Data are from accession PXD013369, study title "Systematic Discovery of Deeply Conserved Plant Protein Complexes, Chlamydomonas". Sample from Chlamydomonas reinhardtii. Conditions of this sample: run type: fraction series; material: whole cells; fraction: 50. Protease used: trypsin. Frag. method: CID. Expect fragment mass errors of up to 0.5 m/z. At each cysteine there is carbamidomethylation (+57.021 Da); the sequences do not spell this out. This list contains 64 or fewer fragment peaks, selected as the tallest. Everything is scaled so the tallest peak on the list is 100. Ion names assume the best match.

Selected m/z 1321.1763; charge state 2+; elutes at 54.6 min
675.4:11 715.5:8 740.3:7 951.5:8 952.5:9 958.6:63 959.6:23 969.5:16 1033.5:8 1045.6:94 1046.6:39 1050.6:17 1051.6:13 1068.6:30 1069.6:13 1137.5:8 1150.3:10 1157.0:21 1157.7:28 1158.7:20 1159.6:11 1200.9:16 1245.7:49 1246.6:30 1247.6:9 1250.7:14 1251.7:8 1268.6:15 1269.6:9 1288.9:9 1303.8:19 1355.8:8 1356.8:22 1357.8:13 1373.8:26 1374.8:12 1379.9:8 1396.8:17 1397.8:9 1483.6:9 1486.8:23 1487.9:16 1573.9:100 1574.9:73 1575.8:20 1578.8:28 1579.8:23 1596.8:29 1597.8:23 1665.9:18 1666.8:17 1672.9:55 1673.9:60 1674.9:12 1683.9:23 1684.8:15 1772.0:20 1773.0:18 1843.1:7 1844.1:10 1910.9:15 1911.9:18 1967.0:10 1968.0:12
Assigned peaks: y(6) = 675.4 | b(11)-H2O = 951.5 | b(11)-NH3 = 952.5 | y(9) = 958.6 | y(9) iso1 = 959.6 | b(11) = 969.5 | y(10) = 1045.6 | y(10) iso1 = 1046.6 | b(12)-H2O = 1050.6 | b(12) = 1068.6 | b(12) iso1 = 1069.6 | b(13)-H2O = 1137.5 | y(11) = 1158.7 | y(11) iso1 = 1159.6 | y(24)++ = 1200.9 | y(12) = 1245.7 | y(12) iso1 = 1246.6 | b(14)-H2O = 1250.7 | b(14) = 1268.6 | b(14) iso1 = 1269.6 | y(13)-NH3 = 1356.8 | y(13)-NH3 iso1 = 1357.8 | y(13) = 1373.8 | y(13) iso1 = 1374.8 | b(15)-NH3 = 1379.9 | b(15) = 1396.8 | b(15) iso1 = 1397.8 | y(14) = 1486.8 | y(14) iso1 = 1487.9 | y(15) = 1573.9 | y(15) iso1 = 1574.9 | b(17)-H2O = 1578.8 | b(17) = 1596.8 | b(17) iso1 = 1597.8 | b(18)-H2O = 1665.9 | y(16) = 1672.9 | y(16) iso1 = 1673.9 | b(18) = 1683.9 | b(18) iso1 = 1684.8 | y(17) = 1772.0 | y(17) iso1 = 1773.0 | y(18) = 1843.1 | y(18) iso1 = 1844.1 | b(21) = 1967.0 | b(21) iso1 = 1968.0
Top candidate: IGASPDGSNAVVSLQSLSPADFNAVPK (confidence 0.99)
Modifications: none; Chemical formula: C115H185N31O40; Theoretical neutral mass: 2640.3395 Da; Mass error: -0.6 ppm; Intensity explained: 81%; Cleavages seen: 12 of 26; Taxon: Chlamydomonas reinhardtii; Precursor neutral mass: 2640.338 Da; Order not shown by the fragments: I1-A3, S4-N9, P19-D21, F22-K27